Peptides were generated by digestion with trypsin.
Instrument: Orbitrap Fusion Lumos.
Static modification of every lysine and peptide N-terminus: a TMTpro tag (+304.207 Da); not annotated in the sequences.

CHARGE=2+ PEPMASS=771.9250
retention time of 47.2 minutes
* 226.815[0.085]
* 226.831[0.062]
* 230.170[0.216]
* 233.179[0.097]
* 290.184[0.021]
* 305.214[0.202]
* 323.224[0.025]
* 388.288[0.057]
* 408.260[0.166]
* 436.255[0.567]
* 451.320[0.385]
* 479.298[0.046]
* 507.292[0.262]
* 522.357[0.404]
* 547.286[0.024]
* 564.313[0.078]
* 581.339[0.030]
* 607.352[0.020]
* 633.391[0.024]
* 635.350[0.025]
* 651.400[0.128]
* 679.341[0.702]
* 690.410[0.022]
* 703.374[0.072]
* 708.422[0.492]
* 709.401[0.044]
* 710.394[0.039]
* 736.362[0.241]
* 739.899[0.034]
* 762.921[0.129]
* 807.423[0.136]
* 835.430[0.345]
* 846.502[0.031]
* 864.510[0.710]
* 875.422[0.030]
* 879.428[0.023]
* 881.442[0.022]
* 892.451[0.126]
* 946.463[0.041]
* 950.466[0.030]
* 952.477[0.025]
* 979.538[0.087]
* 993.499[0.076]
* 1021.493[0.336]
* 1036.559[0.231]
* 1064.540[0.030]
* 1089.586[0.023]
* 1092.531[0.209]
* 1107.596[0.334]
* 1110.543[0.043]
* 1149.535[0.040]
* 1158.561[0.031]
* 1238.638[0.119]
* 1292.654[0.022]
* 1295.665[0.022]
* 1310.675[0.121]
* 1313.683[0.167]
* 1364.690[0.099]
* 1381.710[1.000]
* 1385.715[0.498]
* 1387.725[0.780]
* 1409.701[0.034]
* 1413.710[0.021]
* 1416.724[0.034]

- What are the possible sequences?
  - MAGDGVGEAK, almost certain, 99%

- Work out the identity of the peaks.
  intact tag = 305.214 | a1 = 408.260 | b1 = 436.255 | y1 = 451.320 | a2 = 479.298 | b2 = 507.292 | y2 = 522.357 | b3 = 564.313 | y3-H2O = 633.391 | y3 = 651.400 | b4 = 679.341 | y4-H2O = 690.410 | y4 = 708.422 | b5 = 736.362 | p-H2O 2+ = 762.921 | b6 = 835.430 | y6-H2O = 846.502 | y6 = 864.510 | b7 = 892.451 | y7 = 979.538 | a8 = 993.499 | b8 = 1021.493 | y8 = 1036.559 | a9 = 1064.540 | y9-H2O = 1089.586 | b9 = 1092.531 | y9 = 1107.596